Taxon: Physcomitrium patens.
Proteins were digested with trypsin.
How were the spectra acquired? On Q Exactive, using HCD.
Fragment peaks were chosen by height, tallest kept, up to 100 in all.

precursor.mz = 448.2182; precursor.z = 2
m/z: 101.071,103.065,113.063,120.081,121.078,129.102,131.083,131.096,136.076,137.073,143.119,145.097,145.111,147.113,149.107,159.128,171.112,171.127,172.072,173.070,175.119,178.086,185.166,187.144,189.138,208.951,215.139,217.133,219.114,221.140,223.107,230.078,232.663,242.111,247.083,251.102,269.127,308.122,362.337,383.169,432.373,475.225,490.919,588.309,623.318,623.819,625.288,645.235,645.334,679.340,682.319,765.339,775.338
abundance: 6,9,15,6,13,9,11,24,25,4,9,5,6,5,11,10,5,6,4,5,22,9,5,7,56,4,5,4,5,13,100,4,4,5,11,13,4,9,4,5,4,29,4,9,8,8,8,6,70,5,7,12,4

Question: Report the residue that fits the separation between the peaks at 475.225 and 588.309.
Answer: A residue mass of 113.084, that of leucine or isoleucine (L/I), matches the observed gap of 113.084.

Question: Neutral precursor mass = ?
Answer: 894.422 Da, calculated as (m/z − 1.00728) × 2.

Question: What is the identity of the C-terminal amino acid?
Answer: It is arginine (R).

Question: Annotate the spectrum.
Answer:
m/z 136.076: imm Y
m/z 143.119: int(GL-CO)
m/z 171.112: int(GL)
m/z 172.072: int(GN)
m/z 175.119: y1
m/z 223.107: a2
m/z 251.102: b2
m/z 308.122: b3
m/z 475.225: y4
m/z 588.309: y5
m/z 645.334: y6

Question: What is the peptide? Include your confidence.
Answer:
1. SYGLGNER 0.95

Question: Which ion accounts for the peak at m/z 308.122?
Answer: Identity of m/z 308.122: b3 - the first 3 residues (SYG), charge 1+.

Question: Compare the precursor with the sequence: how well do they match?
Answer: The calculated m/z comes out at 448.2170, for an error of +2.6 ppm.

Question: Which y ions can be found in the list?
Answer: y1, y4, y5 and y6.